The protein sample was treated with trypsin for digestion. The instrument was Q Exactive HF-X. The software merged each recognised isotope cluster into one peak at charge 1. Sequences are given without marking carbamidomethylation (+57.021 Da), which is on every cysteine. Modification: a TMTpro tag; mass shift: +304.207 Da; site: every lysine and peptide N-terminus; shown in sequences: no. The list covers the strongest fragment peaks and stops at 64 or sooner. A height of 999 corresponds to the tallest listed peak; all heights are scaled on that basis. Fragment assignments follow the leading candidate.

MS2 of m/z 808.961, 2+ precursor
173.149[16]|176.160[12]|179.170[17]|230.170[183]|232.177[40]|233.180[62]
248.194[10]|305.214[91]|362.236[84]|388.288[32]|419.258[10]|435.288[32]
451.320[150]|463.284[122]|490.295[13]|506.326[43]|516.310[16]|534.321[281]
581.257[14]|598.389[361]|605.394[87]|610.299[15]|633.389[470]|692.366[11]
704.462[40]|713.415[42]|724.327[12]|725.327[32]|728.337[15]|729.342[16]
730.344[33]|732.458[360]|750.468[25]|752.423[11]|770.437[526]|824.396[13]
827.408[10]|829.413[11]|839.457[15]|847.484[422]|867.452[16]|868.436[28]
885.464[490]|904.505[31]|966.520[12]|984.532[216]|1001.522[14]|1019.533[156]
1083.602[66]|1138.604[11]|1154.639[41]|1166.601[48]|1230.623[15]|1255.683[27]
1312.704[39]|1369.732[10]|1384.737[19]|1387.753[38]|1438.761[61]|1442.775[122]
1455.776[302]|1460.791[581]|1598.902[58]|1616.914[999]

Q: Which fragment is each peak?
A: y1 +K 451.320 | y2 +F 598.389 | y3 +D 713.415 | y4 +G 770.437 | y5 +D 885.464 | y6 +V 984.532 | y7 +V 1083.602 | y8 +A 1154.639 | y9 +T 1255.683 | b1 +G 362.236 | b2 +T 463.284 | b3 +A 534.321 | b4 +V 633.389 | b5 +V 732.458 | b6 +D 847.484 | b7 +G 904.505 | b8 +D 1019.533 | b9 +F 1166.601 | y4-H2O 752.423 | y5-H2O 867.452 | y5-NH3 868.436 | y6-H2O 966.520 | b3-H2O 516.310 | b8-H2O 1001.522 | a2 435.288 | a3 506.326 | a4 605.394 | a5 704.462 | a9 1138.604 | precursor 1616.914 | whole tag 305.214

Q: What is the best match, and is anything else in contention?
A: GTAVVDGDFK, very high, 99%

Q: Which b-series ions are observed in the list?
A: b1, b2, b3, b4, b5, b6, b7, b8 and b9.

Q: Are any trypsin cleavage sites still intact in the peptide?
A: There are none.